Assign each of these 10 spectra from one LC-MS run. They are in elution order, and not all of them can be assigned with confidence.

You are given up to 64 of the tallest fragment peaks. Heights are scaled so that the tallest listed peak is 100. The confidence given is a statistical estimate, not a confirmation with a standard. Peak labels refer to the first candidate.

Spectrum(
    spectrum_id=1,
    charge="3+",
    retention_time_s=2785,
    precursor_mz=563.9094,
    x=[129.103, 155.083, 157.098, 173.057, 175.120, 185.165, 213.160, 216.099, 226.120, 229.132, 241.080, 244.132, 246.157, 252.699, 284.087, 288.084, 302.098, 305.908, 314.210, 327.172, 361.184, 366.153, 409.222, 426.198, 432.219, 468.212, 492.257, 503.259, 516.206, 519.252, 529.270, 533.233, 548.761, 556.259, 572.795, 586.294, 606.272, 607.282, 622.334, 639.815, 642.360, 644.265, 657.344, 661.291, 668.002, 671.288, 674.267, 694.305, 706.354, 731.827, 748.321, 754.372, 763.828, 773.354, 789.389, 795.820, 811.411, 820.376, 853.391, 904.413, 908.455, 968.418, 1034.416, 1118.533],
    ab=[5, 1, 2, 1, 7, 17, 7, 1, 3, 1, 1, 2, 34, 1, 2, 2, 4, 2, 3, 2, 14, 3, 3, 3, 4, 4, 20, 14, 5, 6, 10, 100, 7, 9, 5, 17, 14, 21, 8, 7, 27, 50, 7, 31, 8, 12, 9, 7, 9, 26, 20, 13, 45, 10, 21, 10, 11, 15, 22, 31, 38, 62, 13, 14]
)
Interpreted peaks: nothing assigned
Top hit: unidentified

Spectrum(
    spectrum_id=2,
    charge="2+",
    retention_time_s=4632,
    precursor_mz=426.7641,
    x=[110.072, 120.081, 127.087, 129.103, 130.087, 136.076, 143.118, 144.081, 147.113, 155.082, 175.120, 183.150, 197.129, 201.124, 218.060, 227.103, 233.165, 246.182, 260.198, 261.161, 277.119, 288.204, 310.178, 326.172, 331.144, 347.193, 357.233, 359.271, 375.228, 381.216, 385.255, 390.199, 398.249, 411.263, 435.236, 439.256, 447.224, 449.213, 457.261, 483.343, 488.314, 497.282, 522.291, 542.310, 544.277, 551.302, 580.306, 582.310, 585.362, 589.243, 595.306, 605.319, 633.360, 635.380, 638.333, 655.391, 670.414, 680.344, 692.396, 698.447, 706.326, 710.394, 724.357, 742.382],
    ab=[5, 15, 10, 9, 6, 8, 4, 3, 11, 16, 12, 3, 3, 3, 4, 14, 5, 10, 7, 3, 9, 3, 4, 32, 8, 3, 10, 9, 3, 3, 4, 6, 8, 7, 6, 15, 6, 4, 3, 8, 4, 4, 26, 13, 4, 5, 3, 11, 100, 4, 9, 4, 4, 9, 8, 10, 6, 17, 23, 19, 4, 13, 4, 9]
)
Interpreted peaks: nothing assigned
Top hit: unassigned
Seems to contain ions of: C(cam)GLFEVK/2 at m/z 426.72, with y1 (147.113), b2 (218.060), y2 (246.182), b3 (331.144), y4 (522.291), y5 (635.380), y6 (692.396), b6 (706.326)

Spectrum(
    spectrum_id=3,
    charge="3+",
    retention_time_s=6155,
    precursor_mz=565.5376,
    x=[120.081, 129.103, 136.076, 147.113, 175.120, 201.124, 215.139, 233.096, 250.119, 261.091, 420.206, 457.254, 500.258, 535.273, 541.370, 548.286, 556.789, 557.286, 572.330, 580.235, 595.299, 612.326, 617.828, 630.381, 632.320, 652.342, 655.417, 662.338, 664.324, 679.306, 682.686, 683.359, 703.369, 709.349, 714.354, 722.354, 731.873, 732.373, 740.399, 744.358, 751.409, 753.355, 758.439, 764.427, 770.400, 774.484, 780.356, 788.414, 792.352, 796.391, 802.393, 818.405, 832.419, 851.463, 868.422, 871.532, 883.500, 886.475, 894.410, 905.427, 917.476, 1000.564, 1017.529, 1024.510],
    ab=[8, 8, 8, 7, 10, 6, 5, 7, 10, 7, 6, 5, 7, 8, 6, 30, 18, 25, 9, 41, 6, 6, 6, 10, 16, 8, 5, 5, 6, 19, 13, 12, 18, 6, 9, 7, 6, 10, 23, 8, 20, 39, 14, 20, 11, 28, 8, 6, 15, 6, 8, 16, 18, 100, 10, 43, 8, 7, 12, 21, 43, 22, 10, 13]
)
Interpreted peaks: nothing assigned
Top hit: no peptide assigned

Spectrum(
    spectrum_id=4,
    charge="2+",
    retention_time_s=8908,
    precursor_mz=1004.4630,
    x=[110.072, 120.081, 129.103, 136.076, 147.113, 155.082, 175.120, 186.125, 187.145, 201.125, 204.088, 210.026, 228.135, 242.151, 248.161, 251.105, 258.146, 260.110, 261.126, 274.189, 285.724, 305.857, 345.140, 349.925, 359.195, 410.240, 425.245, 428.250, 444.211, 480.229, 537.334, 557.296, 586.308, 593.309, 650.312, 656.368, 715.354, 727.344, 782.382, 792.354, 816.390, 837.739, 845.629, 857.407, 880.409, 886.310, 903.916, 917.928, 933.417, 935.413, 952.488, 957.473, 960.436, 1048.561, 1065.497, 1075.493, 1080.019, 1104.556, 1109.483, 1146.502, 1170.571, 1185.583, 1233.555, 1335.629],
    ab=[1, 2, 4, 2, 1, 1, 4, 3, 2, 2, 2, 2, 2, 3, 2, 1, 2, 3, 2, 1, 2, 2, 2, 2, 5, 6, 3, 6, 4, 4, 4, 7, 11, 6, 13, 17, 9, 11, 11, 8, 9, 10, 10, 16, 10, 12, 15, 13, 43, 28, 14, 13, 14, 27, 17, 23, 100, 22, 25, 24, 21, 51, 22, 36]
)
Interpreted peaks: nothing assigned
Top hit: no reliable match

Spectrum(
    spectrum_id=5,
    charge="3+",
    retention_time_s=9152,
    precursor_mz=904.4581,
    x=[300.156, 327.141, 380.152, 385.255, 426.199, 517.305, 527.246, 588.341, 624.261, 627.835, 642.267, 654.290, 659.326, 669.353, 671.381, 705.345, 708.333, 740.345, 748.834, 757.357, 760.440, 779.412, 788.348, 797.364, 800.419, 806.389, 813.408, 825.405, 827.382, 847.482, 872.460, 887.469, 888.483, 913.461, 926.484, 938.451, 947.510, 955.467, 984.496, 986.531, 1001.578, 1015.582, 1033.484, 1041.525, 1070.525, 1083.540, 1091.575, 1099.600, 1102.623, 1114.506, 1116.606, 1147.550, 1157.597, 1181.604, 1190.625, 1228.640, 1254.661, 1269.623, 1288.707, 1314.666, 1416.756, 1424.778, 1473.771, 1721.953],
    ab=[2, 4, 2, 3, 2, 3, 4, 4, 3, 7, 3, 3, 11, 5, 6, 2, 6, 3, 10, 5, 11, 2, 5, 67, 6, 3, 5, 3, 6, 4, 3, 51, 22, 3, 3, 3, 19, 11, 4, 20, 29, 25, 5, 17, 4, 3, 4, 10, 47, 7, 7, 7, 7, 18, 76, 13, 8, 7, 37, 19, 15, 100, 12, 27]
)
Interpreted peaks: nothing assigned
Top hit: not identified

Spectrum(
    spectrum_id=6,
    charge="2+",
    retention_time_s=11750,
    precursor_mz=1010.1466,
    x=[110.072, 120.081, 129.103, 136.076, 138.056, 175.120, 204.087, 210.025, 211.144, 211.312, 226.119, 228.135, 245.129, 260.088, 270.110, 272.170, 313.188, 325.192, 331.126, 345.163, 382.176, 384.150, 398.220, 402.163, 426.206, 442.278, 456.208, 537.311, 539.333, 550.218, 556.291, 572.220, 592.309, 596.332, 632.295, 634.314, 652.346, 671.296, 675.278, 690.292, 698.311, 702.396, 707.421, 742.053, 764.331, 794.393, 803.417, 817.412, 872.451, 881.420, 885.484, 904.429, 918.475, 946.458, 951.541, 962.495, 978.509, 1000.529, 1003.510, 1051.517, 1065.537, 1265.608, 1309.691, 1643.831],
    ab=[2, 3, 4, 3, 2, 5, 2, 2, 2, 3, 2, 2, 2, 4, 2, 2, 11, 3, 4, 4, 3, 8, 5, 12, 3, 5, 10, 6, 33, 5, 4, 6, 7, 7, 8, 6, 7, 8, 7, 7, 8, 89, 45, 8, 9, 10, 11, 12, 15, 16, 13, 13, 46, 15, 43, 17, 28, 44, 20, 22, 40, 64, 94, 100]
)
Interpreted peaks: nothing assigned
Top hit: unidentified
Seems to contain ions of: SGDAAMVNMEPSKPM(ox)VVEAFTDYPPLGR/3 at m/z 1009.14, with y1 (175.120), b3 (260.088), b4 (331.126), b5 (402.163), y4 (442.278), y5 (539.333), y6 (702.396), y9 (1065.537), y11 (1265.608)

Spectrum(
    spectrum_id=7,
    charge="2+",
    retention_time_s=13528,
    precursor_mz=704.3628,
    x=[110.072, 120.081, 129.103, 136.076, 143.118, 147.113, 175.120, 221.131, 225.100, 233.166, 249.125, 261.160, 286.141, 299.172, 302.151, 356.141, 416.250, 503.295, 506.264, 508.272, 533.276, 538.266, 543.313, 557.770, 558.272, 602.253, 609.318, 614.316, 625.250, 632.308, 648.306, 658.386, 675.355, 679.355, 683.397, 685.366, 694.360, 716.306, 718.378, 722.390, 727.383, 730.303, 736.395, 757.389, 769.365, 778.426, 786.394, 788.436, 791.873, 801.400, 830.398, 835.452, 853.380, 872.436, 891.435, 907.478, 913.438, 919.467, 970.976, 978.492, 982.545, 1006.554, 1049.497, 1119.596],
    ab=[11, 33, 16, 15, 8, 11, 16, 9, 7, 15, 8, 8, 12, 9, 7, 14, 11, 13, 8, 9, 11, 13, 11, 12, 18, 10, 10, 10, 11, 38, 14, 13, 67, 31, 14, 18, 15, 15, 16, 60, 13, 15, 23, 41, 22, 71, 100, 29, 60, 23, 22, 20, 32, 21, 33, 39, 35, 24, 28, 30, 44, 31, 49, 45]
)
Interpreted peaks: nothing assigned
Top hit: no peptide assigned

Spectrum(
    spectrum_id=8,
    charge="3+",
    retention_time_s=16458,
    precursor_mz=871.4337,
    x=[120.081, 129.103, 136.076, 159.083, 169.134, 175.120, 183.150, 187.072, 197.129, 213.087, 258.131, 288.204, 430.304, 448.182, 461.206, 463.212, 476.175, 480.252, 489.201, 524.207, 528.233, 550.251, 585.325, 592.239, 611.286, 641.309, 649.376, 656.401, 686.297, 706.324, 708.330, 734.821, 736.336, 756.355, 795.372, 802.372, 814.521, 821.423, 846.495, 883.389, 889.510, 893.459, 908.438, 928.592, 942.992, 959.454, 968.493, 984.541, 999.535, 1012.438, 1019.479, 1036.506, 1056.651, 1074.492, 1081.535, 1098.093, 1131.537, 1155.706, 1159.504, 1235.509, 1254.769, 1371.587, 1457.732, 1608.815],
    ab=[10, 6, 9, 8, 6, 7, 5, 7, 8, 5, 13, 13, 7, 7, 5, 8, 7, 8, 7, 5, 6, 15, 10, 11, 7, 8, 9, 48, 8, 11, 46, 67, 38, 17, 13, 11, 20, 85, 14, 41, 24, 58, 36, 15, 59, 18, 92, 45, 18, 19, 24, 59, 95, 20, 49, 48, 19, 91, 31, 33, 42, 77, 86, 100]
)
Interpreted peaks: nothing assigned
Top hit: unassigned
Seems to contain ions of: ATYQTM(ox)FPIAPPDFEFWSGGDSK/3 at m/z 870.06, with y5 (463.212), y6 (550.251), y8 (883.389), y9 (1012.438), y10 (1159.504), y12 (1371.587)

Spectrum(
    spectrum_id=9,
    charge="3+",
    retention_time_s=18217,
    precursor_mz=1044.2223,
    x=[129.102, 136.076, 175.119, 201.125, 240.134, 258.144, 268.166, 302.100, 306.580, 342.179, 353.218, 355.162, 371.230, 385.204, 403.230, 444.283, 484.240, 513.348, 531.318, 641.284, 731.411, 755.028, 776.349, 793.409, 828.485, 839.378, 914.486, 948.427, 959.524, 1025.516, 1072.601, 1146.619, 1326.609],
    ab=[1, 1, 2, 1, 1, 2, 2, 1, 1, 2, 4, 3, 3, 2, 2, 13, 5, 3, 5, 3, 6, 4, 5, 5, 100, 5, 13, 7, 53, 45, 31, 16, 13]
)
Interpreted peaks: nothing assigned
Top hit: not identified

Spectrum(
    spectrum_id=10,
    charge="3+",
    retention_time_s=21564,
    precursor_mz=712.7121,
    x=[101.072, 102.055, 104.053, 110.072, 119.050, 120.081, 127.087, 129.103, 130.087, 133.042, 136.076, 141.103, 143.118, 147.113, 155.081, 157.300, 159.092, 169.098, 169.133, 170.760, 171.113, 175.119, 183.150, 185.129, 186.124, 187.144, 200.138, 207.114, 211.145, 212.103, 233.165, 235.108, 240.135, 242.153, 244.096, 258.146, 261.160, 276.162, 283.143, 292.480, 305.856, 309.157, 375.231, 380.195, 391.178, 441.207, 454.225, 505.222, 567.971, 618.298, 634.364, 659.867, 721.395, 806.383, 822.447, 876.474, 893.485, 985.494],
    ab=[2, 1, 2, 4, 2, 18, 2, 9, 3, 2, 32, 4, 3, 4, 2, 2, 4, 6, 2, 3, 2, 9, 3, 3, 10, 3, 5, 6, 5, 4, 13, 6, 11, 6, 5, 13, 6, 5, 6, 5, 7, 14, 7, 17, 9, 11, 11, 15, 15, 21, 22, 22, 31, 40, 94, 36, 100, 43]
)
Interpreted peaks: nothing assigned
Top hit: not identified

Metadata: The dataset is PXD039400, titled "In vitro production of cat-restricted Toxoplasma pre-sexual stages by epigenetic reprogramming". Organisms in this study: Homo sapiens and Toxoplasma gondii RH. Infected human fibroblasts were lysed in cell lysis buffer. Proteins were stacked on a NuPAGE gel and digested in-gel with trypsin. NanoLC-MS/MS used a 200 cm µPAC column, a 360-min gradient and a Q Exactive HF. Experimental condition: strain: RH AP2XII-1 mAID / AP2XI-2 mAID; material: infected human foreskin fibroblast cells; genotype: AP2XII-1 and AP2XI-2 conditional double knockdown (auxin-inducible degron); treatment: indole-3-acetic acid (AP2 depletion); time: 48 h; medium: DMEM with 10% fetal bovine serum. enzyme=trypsin. Data were collected on Q Exactive HF.